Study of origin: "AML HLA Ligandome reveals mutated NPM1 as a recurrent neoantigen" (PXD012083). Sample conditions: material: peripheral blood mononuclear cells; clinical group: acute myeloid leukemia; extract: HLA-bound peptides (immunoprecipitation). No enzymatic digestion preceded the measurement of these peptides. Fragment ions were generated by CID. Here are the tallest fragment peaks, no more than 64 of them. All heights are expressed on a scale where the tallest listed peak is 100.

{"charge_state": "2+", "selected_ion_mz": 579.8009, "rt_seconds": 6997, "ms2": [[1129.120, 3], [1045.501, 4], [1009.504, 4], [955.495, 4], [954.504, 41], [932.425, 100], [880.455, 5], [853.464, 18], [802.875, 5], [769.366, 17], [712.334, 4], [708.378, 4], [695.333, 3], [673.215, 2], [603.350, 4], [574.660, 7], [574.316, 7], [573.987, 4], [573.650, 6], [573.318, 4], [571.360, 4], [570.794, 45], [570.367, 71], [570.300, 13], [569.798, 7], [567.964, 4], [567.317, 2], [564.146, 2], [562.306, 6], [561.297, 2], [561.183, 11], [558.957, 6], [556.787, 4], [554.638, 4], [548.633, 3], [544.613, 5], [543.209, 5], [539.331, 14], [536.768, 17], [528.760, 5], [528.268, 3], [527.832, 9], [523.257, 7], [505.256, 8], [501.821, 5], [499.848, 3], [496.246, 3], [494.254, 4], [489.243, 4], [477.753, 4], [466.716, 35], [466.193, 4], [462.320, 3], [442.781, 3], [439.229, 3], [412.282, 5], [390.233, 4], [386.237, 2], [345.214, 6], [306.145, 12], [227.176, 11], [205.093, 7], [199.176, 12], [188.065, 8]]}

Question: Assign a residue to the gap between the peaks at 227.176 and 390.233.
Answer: The gap amounts to 163.057; the matching residue is tyrosine (Y) at residue mass 163.063.

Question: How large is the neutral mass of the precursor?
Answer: The value is 1157.587 Da, the product of (m/z − 1.00728) and 2.

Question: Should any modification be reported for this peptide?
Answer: No, none to report.

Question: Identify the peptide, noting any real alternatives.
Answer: ILYGRSYTW
Estimated probability: 99%

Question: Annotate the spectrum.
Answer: 306.145 = y2; 712.334 = y5; 769.366 = y6; 932.425 = y7; 466.716 = y7(2+); 1045.501 = y8; 523.257 = y8(2+); 227.176 = b2; 390.233 = b3; 603.350 = b5; 853.464 = b7; 954.504 = b8; 477.753 = b8(2+); 570.794 = precursor-H2O(2+)

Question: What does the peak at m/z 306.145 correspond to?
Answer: At m/z 306.145 the ion is y2, which denotes the last 2 residues (TW), charge 1+.

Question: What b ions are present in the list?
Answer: b2, b3, b5, b7 and b8.

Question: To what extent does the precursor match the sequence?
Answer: Referenced to the computed m/z of 579.8007, the error is +0.3 ppm.

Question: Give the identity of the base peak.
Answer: The ion at m/z 932.425 is y7, corresponding to the last 7 residues (YGRSYTW), charge 1+.